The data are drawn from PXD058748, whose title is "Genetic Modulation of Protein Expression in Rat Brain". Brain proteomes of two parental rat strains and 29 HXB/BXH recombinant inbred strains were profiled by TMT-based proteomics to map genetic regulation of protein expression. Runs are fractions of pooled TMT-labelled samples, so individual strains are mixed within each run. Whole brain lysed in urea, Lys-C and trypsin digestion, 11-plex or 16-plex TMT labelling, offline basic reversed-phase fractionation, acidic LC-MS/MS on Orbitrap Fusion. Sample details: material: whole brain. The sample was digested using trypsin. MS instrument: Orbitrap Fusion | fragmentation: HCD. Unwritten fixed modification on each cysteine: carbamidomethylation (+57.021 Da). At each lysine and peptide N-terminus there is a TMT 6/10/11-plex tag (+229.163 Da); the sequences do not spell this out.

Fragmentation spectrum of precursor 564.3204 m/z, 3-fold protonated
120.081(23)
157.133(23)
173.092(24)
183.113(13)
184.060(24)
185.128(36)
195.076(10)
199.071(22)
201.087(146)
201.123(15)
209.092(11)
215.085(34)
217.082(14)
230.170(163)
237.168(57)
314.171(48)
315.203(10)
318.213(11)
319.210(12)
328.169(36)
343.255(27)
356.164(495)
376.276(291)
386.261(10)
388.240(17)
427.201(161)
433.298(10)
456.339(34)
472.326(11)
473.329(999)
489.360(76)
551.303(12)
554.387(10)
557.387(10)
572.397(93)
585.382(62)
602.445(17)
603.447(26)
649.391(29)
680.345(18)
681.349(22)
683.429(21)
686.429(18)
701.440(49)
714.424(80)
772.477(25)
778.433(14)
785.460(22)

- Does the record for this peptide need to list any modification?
  No.

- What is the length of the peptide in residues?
  Residue count: 10.

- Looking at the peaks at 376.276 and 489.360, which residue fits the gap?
  Subtraction gives 113.084, which matches the residue mass of leucine or isoleucine (L/I) (113.084).

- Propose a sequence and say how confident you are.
  LLEEAQECLK (0.99)

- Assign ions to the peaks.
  {"whole tag": 230.170, "b1": 343.255, "y1": 376.276, "b2": 456.339, "y2": 489.360, "a3": 557.387, "b3": 585.382, "y3": 649.391, "a4": 686.429, "b4": 714.424, "y4": 778.433, "b5": 785.460}

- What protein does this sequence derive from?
  Centromere/kinetochore protein zw10 homolog (Zw10, Q4V8C2), residues 137 to 146.

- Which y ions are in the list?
  y1, y2, y3 and y4.

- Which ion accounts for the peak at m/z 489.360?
  m/z 489.360 = y2; the last 2 residues (LK), charge 1+.

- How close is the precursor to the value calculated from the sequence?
  The calculated m/z comes out at 564.3198, for an error of +1.0 ppm.